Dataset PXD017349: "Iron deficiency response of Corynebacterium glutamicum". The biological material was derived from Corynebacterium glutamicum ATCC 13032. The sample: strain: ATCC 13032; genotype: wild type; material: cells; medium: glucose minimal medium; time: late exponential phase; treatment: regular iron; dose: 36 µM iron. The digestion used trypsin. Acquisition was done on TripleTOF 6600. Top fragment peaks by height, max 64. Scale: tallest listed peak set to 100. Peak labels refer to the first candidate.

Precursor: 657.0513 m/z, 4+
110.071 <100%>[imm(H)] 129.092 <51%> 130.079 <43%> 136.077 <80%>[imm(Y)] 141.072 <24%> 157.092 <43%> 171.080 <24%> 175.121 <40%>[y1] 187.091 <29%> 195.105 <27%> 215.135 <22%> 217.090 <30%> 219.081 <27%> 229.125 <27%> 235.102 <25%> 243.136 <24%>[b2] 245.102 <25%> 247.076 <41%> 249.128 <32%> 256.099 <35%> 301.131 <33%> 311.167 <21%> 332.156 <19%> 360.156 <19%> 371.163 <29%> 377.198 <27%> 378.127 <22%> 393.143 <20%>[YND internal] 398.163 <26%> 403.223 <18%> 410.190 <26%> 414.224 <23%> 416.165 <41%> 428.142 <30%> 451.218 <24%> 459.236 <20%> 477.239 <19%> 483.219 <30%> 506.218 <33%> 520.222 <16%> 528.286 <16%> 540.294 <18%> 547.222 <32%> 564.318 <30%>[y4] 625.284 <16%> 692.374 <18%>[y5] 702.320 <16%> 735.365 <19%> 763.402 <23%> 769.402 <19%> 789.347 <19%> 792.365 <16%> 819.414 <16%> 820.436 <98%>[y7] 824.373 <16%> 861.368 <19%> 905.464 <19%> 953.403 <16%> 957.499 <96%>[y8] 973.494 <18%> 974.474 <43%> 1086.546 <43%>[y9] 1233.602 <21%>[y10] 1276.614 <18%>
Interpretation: IEAGQGSDELYNDFEHGAQLFER, 90%
PTMs: none
Backbone bonds with an ion: 8 of 22
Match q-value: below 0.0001
Source protein: Alpha-1,4-glucan:maltose-1-phosphate maltosyltransferase (glgE, Q8NR39)
Order not shown by the fragments: I1-E2, A3-D13, G17-A18, L20-E22